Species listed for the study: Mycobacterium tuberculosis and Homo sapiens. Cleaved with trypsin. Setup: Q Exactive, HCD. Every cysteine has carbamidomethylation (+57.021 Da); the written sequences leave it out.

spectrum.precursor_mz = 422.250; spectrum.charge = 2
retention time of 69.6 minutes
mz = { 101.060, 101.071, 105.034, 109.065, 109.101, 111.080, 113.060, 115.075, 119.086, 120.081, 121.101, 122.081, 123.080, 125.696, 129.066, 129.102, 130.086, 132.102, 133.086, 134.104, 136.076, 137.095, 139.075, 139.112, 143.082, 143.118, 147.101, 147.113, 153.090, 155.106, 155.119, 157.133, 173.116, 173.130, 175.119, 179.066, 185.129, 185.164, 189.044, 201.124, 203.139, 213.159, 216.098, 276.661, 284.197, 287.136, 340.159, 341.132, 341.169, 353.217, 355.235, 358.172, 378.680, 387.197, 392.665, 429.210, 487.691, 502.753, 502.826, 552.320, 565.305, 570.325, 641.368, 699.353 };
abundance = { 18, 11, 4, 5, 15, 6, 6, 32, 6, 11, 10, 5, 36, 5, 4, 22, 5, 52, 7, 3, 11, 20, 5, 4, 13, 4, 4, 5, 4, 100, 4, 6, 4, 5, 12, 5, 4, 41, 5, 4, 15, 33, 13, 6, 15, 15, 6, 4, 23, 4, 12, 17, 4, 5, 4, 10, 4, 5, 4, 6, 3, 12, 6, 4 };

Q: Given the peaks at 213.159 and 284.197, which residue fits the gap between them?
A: A residue mass of 71.037, that of alanine (A), matches the observed gap of 71.038.

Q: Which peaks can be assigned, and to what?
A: 132.102 y1 | 203.139 y2 | 213.159 b2 | 284.197 b3 | 355.235 b4 | 570.325 b6 | 641.368 b7 | 185.129 y2-H2O | 552.320 b6-H2O | 185.164 a2 | 287.136 internal ASQ | 358.172 internal AASQ | 101.071 Imm-Q

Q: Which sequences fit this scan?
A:
#1 LVAASQAAL (confidence 99%)

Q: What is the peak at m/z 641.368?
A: What appears at m/z 641.368 is b7, namely the first 7 residues (LVAASQA), charge 1+.

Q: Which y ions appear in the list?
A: y1 and y2.

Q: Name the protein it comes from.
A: Albumin (ALB, P02768, Homo sapiens), residues 599 to 607.